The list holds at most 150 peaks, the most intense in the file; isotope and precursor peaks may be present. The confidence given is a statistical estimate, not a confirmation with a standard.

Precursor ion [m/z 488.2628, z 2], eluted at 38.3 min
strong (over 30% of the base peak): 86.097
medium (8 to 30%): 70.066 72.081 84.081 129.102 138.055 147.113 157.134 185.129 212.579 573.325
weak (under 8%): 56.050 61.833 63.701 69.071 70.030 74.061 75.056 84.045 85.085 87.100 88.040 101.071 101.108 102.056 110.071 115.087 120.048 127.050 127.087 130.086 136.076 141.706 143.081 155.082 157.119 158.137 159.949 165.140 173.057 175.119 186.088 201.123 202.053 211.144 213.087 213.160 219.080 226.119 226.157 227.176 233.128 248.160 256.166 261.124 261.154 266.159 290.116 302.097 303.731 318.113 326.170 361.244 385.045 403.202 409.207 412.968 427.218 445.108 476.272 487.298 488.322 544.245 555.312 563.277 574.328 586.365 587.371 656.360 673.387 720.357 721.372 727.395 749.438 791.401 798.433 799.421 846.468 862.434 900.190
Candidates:
- IAAM[+15.9949]PDLTK, probability 0.99
Modifications: oxidation on M4 | Elemental formula: C42H74N10O14S | Theoretical neutral mass: 974.5107 Da | Error: +0.4 ppm | Share of listed intensity explained: 71% | Cleavages seen: 8 of 8 | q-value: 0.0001 | Precursor neutral mass: 974.511 Da
Annotated peaks: imm. P at 70.066; imm. T at 74.061; imm. K-NH3 at 84.081; imm. K-NH3 13C at 85.085; imm. L/I at 86.097; imm. L/I 13C at 87.100; imm. D at 88.040; imm. K at 101.108; internal AA-CO at 115.087; y1-H2O at 129.102; y1-NH3 at 130.086; internal AA at 143.081; y1 at 147.113; a2 at 157.134; a2 13C at 158.137; b2 at 185.129; internal PD at 213.087; internal AM[+15.9949] at 219.080; y2 at 248.160; b3 at 256.166; internal AAM[+15.9949] at 290.116; internal PDL at 326.170; y3 at 361.244; b4 at 403.202; internal PDLT at 427.218; y4 at 476.272; y5-H2O at 555.312; y5 at 573.325; y5 13C at 574.328; y6-CH4SO at 656.360; y6 at 720.357; y7-CH4SO at 727.395; y7 at 791.401; y8-CH4SO at 798.433; y8 at 862.434

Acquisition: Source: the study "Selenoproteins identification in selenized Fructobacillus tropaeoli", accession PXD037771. Material from Fructobacillus tropaeoli was analysed. The enzyme used for digestion was trypsin. Fragment spectra were generated by HCD and measured on Q Exactive HF.